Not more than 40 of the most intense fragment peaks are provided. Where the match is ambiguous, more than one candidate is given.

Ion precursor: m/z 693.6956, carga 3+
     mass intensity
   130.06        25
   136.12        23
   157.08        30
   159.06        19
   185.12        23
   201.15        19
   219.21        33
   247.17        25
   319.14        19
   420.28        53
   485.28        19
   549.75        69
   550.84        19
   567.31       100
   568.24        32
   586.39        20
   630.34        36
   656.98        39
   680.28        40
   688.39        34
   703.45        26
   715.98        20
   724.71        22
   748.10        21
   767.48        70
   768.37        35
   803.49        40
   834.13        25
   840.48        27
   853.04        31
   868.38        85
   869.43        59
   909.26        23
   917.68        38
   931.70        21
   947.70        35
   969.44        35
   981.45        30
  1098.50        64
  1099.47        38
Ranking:
1) SRTPTSPLEELTSLFTSGR - 99%
Modified residues: none; Elemental formula: C89H147N25O32; Calculated mass: 2078.0644 Da; Precursor mass error: +0.3 ppm; Share of listed intensity explained: 63%; Backbone bonds with an ion: 10 of 18; Taxon: Mus musculus; Observed mass: 2078.065 Da
Fragment matches: 157.08 (y1-H2O) | 319.14 (y3) | 420.28 (y4) | 485.28 (b9++) | 549.75 (b10++) | 567.31 (y5) | 568.24 (y5 isotope) | 630.34 (b6) | 656.98 (b12++) | 680.28 (y6) | 748.10 (b14-H2O++) | 767.48 (y7) | 768.37 (y7 isotope) | 840.48 (b8) | 868.38 (y8) | 869.43 (y8 isotope) | 969.44 (b9) | 981.45 (y9) | 1098.50 (b10) | 1099.47 (b10 isotope)

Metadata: Species of origin: Mus musculus. Sample details: strain: Swiss; material: brain synaptic membrane fraction; time: postnatal day 15; extract: immunoprecipitation, on-bead tryptic digest. Proteins were proteolysed with trypsin. MS2 spectra: HCD, acquired on Orbitrap Fusion Lumos. Fragment masses are of low resolution, good to about 0.5 m/z.